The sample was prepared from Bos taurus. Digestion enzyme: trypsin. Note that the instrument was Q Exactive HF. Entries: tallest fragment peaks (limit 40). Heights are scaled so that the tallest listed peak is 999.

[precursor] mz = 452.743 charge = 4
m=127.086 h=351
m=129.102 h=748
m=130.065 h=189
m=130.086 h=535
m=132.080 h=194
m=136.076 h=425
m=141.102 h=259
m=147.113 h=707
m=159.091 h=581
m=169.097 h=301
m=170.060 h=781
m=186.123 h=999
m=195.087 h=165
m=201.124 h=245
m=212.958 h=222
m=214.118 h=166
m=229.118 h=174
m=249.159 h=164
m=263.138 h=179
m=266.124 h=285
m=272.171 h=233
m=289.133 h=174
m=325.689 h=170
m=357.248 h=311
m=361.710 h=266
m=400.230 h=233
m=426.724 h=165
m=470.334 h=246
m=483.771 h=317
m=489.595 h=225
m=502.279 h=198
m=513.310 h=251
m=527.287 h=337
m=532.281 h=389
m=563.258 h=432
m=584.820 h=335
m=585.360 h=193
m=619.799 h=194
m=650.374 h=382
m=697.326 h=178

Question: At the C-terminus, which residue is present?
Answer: K = lysine.

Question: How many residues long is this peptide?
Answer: The peptide is 16 residues long.

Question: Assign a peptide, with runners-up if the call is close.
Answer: NVAGHYISPFHDIPLK - high

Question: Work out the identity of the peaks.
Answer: 129.10: y1-H2O; 130.09: y1-NH3; 136.08: immonium Y; 147.11: y1; 186.12: a2; 214.12: b2; 266.12: int AGH; 357.25: y3; 361.71: y6^2; 470.33: y4; 483.77: y8^2; 489.60: y12^3; 527.29: y9^2; 532.28: y14^3; 585.36: y5